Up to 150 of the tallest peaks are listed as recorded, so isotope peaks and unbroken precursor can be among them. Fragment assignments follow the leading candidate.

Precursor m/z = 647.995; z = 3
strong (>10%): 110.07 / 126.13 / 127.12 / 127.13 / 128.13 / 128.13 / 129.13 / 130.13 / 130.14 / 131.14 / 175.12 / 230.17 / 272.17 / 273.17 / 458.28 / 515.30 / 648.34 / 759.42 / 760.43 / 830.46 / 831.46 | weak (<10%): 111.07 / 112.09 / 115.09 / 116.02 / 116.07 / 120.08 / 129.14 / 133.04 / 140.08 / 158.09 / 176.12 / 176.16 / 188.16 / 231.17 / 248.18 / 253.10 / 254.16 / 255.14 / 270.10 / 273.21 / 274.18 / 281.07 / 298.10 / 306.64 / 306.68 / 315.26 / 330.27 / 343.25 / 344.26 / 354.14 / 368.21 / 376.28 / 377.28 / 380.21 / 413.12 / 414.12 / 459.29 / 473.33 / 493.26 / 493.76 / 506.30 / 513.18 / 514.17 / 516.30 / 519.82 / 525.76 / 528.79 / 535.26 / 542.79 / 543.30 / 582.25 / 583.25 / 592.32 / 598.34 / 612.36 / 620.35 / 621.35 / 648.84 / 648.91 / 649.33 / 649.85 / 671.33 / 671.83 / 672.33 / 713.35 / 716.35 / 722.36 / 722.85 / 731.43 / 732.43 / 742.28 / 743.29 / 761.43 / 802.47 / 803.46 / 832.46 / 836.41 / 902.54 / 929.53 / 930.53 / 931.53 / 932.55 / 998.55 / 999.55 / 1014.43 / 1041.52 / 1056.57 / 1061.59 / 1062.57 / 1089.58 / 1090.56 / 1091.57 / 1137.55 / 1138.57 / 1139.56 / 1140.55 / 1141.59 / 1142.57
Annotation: 175.12 y1+ +R, 272.17 y2+ +P, 716.35 y6+, 343.25 b1+ +[TMT6plex]-L, 458.28 b2+ +D, 515.30 b3+ +G, 759.42 b5+ +PF, 830.46 b6+ +A, 929.53 b7+ +V, 671.33 b10++ +C[Carbamidomethyl]HD, 158.09 y1-NH3+, 254.16 y2-H2O+, 255.14 y2-NH3+, 315.26 a1+, 731.43 a5+, 802.47 a6+, 270.10 int(C[Carbamidomethyl]H-CO), 298.10 int(C[Carbamidomethyl]H), 354.14 int(HDT), 413.12 int(C[Carbamidomethyl]HD), 514.17 int(C[Carbamidomethyl]HDT), 110.07 imm H, 112.09 imm R-NH3, 120.08 imm F, 133.04 imm C(cam), 230.17 intact tag, 126.13 reporter ion, 127.12 reporter ion, 127.13 reporter ion, 128.13 reporter ion, 128.13 reporter ion, 129.13 reporter ion, 129.14 reporter ion, 130.13 reporter ion, 130.14 reporter ion, 131.14 reporter ion, 111.07 imm H M+1, 176.12 y1+ M+1, 231.17 intact tag M+1, 273.17 y2+ M+1, 274.18 y2+ M+2, 344.26 b1+ M+1, 414.12 int(C[Carbamidomethyl]HD) M+1, 459.29 b2+ M+1, 516.30 b3+ M+1, 732.43 a5+ M+1, 760.43 b5+ M+1, 761.43 b5+ M+2, 831.46 b6+ M+1, 832.46 b6+ M+2, 930.53 b7+ M+1, 931.53 b7+ M+2
Best candidate: [TMT6plex]-LDGPFAVC[Carbamidomethyl]HDTLDPR
Reliability: 99%
Modifications: a TMT 6/10/11-plex tag on the N-terminus and carbamidomethylation on C8
Calculated mass: 1940.9617 Da
Explained intensity: 72%
Bonds covered: 10 of 14
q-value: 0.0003
From protein: IgGFc-binding protein (FCGBP, Q9Y6R7)
Observed mass: 1940.963 Da
Residues the ladder does not order: P4-F5, C8-H9, T11-D13

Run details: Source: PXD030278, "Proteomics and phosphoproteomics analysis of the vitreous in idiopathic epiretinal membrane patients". The sample was obtained from Homo sapiens. Protein cleavage by trypsin. Instrument used: Orbitrap Exploris 480. Fragmentation used: HCD.